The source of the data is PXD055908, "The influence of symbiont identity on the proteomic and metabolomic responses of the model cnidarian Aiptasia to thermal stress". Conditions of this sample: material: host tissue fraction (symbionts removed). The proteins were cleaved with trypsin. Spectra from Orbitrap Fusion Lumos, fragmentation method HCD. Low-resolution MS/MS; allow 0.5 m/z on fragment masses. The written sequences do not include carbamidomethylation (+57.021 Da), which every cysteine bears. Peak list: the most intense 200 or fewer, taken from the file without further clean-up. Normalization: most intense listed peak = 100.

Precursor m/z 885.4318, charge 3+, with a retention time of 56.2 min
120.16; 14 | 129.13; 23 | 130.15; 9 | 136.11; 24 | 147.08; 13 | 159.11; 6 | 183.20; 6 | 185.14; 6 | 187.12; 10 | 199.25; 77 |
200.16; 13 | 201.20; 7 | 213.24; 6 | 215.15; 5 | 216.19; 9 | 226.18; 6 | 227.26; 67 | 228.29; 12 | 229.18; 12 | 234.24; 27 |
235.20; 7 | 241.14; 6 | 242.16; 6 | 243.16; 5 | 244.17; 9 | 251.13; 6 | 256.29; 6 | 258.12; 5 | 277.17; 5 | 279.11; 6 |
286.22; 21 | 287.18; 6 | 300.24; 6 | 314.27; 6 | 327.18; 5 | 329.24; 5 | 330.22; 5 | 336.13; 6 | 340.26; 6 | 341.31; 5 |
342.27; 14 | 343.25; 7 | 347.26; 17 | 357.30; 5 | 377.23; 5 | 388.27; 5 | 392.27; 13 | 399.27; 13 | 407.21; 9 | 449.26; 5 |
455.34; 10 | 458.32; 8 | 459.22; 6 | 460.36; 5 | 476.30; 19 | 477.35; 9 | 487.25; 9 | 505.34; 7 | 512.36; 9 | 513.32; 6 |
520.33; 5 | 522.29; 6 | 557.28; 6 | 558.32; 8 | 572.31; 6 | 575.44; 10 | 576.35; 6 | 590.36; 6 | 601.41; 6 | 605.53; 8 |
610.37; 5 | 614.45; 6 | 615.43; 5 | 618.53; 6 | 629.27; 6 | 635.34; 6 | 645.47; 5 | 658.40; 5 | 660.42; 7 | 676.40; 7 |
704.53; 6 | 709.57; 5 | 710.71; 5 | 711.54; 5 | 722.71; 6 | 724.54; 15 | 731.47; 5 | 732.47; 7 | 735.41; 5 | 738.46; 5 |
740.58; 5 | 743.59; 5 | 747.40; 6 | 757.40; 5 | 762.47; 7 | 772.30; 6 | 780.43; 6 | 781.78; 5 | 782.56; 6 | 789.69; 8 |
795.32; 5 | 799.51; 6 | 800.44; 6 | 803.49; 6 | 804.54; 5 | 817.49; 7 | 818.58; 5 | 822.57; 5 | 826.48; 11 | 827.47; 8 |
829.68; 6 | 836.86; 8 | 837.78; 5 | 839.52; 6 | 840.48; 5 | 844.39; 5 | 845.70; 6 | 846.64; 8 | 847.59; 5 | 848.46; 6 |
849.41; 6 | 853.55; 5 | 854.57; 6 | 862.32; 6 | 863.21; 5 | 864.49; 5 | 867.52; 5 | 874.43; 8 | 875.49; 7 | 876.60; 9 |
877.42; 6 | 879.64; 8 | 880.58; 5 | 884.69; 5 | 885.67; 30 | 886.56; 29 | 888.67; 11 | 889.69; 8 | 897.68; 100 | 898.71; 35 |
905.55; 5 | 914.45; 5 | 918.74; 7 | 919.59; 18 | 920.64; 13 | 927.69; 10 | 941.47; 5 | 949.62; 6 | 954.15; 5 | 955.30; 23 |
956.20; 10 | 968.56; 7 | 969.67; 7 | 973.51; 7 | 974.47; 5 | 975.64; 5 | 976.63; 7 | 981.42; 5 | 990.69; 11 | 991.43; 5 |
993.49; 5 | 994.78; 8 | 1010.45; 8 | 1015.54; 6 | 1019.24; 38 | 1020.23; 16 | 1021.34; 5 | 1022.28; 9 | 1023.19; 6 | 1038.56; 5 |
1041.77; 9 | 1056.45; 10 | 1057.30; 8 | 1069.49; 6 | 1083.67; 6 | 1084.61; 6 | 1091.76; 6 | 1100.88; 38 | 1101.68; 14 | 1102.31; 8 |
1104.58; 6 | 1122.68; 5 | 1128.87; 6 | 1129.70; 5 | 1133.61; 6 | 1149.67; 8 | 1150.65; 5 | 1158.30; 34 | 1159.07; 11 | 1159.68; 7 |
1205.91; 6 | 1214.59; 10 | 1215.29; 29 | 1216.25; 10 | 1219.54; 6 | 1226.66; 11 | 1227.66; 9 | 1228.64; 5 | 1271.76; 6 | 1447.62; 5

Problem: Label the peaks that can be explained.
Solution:
| m/z | ion |
|---|---|
| 147.08 | y1 |
| 234.24 | y2 |
| 347.26 | y3 |
| 476.30 | y4 |
| 575.44 | y5 |
| 738.46 | y6 |
| 839.52 | y7 |
| 968.56 | y8 |
| 897.68 | y16++ |
| 955.30 | y17++ |
| 990.69 | y18++ |
| 1019.24 | y19++ |
| 1100.88 | y20++ |
| 1158.30 | y21++ |
| 1214.59 | y22++ |
| 227.26 | b2 |
| 340.26 | b3 |
| 455.34 | b4 |
| 618.53 | b5 |
| 129.13 | y1-H2O |
| 216.19 | y2-H2O |
| 458.32 | y4-H2O |
| 888.67 | y16-H2O++ |
| 199.25 | a2 |
| 136.11 | immonium Y |
| 477.35 | y4 13C |

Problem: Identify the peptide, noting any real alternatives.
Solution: {"ILLDYGADPTGRSPDDETYVEISK": "firm"}

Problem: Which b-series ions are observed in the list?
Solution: b2, b3, b4 and b5.